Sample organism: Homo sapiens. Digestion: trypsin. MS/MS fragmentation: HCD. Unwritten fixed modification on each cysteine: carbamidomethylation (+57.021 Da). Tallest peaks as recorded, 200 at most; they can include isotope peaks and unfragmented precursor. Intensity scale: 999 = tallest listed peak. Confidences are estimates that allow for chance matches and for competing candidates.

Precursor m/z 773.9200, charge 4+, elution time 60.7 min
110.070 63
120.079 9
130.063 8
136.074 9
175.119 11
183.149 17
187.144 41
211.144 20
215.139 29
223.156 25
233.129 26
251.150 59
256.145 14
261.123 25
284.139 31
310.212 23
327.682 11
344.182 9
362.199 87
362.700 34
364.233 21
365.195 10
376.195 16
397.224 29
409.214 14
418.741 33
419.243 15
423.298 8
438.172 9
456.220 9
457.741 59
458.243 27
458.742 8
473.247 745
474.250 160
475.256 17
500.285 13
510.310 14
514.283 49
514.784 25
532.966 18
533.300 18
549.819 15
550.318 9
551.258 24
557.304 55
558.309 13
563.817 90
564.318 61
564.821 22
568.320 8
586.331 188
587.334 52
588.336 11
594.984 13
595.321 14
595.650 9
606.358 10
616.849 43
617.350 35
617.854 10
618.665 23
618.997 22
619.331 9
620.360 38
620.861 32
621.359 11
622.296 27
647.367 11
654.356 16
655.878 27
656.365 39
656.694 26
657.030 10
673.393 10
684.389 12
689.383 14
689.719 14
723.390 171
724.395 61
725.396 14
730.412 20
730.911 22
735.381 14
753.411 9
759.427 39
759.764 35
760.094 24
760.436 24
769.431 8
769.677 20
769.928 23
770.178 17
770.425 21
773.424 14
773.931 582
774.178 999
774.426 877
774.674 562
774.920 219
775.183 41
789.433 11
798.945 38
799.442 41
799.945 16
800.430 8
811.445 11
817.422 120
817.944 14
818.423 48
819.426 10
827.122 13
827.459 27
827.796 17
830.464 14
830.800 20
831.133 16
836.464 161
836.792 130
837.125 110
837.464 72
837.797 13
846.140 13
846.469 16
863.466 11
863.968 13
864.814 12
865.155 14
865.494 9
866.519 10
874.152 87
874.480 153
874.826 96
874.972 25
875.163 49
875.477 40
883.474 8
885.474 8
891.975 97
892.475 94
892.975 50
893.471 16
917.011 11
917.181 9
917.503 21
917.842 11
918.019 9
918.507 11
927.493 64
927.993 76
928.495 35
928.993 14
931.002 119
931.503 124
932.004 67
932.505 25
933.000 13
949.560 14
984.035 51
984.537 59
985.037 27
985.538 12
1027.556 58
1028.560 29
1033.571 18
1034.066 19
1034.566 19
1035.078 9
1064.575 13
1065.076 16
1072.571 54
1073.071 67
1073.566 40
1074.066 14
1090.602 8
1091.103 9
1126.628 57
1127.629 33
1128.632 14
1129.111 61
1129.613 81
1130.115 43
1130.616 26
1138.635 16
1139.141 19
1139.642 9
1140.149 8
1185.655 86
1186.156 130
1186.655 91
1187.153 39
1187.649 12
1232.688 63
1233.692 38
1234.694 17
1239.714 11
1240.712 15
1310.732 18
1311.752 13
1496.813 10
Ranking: {"GRTLEPYPLVIAGEHNIPWLLHLPGSGR": "90%"}
Modifications: none | Chemical formula: C143H222N40O37 | Calculated monoisotopic mass: 3091.6720 Da | Precursor mass error: -6.8 ppm | Bond coverage: 21 of 27 | From protein: Gamma-glutamylaminecyclotransferase (GGACT, Q9BVM4) | Protein positions: 34-61 | Neutral mass: 3091.651 Da
Assigned peaks:
| m/z | ion |
|---|---|
| 175.119 | y(1) |
| 376.195 | y(4) |
| 473.247 | y(5) |
| 586.331 | y(6) |
| 723.390 | y(7) |
| 362.199 | y(7)++ |
| 418.741 | y(8)++ |
| 949.560 | y(9) |
| 568.320 | y(10)++ |
| 1232.688 | y(11) |
| 616.849 | y(11)++ |
| 673.393 | y(12)++ |
| 730.412 | y(13)++ |
| 798.945 | y(14)++ |
| 532.966 | y(14)+++ |
| 863.466 | y(15)++ |
| 891.975 | y(16)++ |
| 594.984 | y(16)+++ |
| 927.493 | y(17)++ |
| 618.665 | y(17)+++ |
| 984.035 | y(18)++ |
| 656.365 | y(18)+++ |
| 1033.571 | y(19)++ |
| 689.383 | y(19)+++ |
| 1138.635 | y(21)++ |
| 759.427 | y(21)+++ |
| 846.140 | y(23)+++ |
| 557.304 | b(5) |
| 654.356 | b(6) |
| 327.682 | b(6)++ |
| 817.422 | b(7) |
| 409.214 | b(7)++ |
| 457.741 | b(8)++ |
| 1027.556 | b(9) |
| 514.283 | b(9)++ |
| 1126.628 | b(10) |
| 563.817 | b(10)++ |
| 1239.714 | b(11) |
| 620.360 | b(11)++ |
| 655.878 | b(12)++ |
| 684.389 | b(13)++ |
| 1496.813 | b(14) |
| 931.002 | b(17)++ |
| 1072.571 | b(19)++ |
| 1129.111 | b(20)++ |
| 1185.655 | b(21)++ |
| 874.152 | b(23)+++ |
| 456.220 | y(5)-NH3 |
| 647.367 | b(12)-NH3++ |
| 769.431 | precursor-H2O++++ |
| 769.677 | precursor-NH3++++ |
| 773.931 | precursor++++ |
| 183.149 | int PL-CO |
| 187.144 | int TL-CO |
| 211.144 | int PL |
| 215.139 | int TL |
| 223.156 | int LH-CO |
| 233.129 | int PY-CO |
| 251.150 | int LH |
| 256.145 | int PW-CO |
| 261.123 | int PY |
| 284.139 | int PW |
| 310.212 | int PLV |
| 344.182 | int TLE |
| 364.233 | int LLH |
| 365.195 | int HNI |
| 397.224 | int IPW |
| 423.298 | int PLVI |
| 438.172 | int GEHN |
| 500.285 | int RTLE |
| 510.310 | int IPWL |
| 110.070 | immonium H |
| 136.074 | immonium Y |
| 362.700 | y(7)++ 13C |
| 419.243 | y(8)++ 13C |
| 458.243 | b(8)++ 13C |
| 458.742 | b(8)++ 13C2 |
| 474.250 | y(5) 13C |
| 475.256 | y(5) 13C2 |
| 514.784 | b(9)++ 13C |
| 533.300 | y(14)+++ 13C |
| 558.309 | b(5) 13C |
| 564.318 | b(10)++ 13C |
| 564.821 | b(10)++ 13C2 |
| 587.334 | y(6) 13C |
| 588.336 | y(6) 13C2 |
| 595.321 | y(16)+++ 13C |
| 595.650 | y(16)+++ 13C2 |
| 617.350 | y(11)++ 13C |
| 617.854 | y(11)++ 13C2 |
| 618.997 | y(17)+++ 13C |
| 619.331 | y(17)+++ 13C2 |
| 620.861 | b(11)++ 13C |
| 621.359 | b(11)++ 13C2 |
| 656.694 | y(18)+++ 13C |
| 657.030 | y(18)+++ 13C2 |
| 689.719 | y(19)+++ 13C |
| 724.395 | y(7) 13C |
| 725.396 | y(7) 13C2 |
| 730.911 | y(13)++ 13C |
| 759.764 | y(21)+++ 13C |
| 760.094 | y(21)+++ 13C2 |
| 769.928 | precursor-NH3++++ 13C |
| 770.178 | precursor-NH3++++ 13C2 |
| 770.425 | precursor-NH3++++ 13C3 |
| 774.178 | precursor++++ 13C |
| 774.426 | precursor++++ 13C2 |
| 774.674 | precursor++++ 13C3 |
| 799.442 | y(14)++ 13C |
| 799.945 | y(14)++ 13C2 |
| 818.423 | b(7) 13C |
| 819.426 | b(7) 13C2 |
| 846.469 | y(23)+++ 13C |
| 863.968 | y(15)++ 13C |
| 874.480 | b(23)+++ 13C |
| 892.475 | y(16)++ 13C |
| 892.975 | y(16)++ 13C2 |
| 893.471 | y(16)++ 13C3 |
| 927.993 | y(17)++ 13C |
| 928.495 | y(17)++ 13C2 |
| 928.993 | y(17)++ 13C3 |
| 931.503 | b(17)++ 13C |
| 932.004 | b(17)++ 13C2 |
| 932.505 | b(17)++ 13C3 |
| 984.537 | y(18)++ 13C |
| 985.037 | y(18)++ 13C2 |
| 985.538 | y(18)++ 13C3 |
| 1028.560 | b(9) 13C |
| 1034.066 | y(19)++ 13C |
| 1034.566 | y(19)++ 13C2 |
| 1073.071 | b(19)++ 13C |
| 1073.566 | b(19)++ 13C2 |
| 1074.066 | b(19)++ 13C3 |
| 1127.629 | b(10) 13C |
| 1128.632 | b(10) 13C2 |
| 1129.613 | b(20)++ 13C |
| 1130.115 | b(20)++ 13C2 |
| 1130.616 | b(20)++ 13C3 |
| 1139.141 | y(21)++ 13C |
| 1139.642 | y(21)++ 13C2 |
| 1140.149 | y(21)++ 13C3 |
| 1186.156 | b(21)++ 13C |
| 1186.655 | b(21)++ 13C2 |
| 1187.153 | b(21)++ 13C3 |
| 1233.692 | y(11) 13C |
| 1234.694 | y(11) 13C2 |
| 1240.712 | b(11) 13C |